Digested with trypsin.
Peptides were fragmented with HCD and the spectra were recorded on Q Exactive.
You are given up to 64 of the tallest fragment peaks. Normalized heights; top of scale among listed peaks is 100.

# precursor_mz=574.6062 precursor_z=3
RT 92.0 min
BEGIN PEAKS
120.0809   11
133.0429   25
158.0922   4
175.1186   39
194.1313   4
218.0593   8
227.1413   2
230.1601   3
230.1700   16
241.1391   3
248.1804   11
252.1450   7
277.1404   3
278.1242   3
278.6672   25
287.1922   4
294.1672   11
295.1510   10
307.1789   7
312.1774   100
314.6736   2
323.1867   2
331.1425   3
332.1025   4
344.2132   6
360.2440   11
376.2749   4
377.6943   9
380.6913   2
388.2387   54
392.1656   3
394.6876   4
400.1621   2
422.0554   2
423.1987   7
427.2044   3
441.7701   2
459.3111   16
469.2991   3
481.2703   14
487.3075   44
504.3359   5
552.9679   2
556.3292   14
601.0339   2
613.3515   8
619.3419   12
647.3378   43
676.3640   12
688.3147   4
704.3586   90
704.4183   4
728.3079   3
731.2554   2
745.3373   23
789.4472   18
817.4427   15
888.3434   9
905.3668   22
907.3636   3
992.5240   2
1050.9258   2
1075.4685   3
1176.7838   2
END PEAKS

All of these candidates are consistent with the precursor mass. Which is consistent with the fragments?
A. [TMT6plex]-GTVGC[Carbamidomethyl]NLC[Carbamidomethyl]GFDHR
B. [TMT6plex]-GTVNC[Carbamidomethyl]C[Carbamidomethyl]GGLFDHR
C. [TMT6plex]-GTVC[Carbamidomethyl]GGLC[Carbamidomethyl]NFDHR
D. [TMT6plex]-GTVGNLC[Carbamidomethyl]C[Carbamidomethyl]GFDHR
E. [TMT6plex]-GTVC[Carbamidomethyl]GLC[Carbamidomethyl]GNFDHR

E, i.e. [TMT6plex]-GTVC[Carbamidomethyl]GLC[Carbamidomethyl]GNFDHR.

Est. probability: 0.99
Assignments: 120.0809 imm F | 133.0429 imm C(cam) | 158.0922 y(1)-NH3 | 175.1186 y(1) | 218.0593 int(C[Carbamidomethyl]G) | 230.1700 whole tag | 287.1922 b(1) | 294.1672 y(2)-H2O | 295.1510 y(2)-NH3 | 312.1774 y(2) | 331.1425 int(C[Carbamidomethyl]GL) | 332.1025 int(C[Carbamidomethyl]GN) | 360.2440 a(2) | 388.2387 b(2) | 400.1621 int(FDH) | 427.2044 y(3) | 459.3111 a(3) | 469.2991 b(3)-H2O | 487.3075 b(3) | 619.3419 a(4) | 647.3378 b(4) | 676.3640 a(5) | 688.3147 y(5) | 704.3586 b(5) | 728.3079 y(6)-NH3 | 745.3373 y(6) | 789.4472 a(6) | 817.4427 b(6) | 888.3434 y(7)-NH3 | 905.3668 y(7) | 1075.4685 y(9)